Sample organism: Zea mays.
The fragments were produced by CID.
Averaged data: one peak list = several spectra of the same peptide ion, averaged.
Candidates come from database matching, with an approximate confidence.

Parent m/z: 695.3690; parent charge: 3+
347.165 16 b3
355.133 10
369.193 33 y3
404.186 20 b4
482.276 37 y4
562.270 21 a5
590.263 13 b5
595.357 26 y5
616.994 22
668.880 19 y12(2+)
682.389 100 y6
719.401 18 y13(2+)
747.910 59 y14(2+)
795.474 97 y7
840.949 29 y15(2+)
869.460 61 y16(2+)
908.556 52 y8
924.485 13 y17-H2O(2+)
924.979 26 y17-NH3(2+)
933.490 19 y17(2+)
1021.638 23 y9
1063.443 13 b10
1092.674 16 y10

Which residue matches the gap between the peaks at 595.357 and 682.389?
gap=87.032; residue=serine (S); residue mass=87.032

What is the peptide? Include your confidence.
AFQGWGTN(+0.98)EALIISILGHR
P(correct): 99%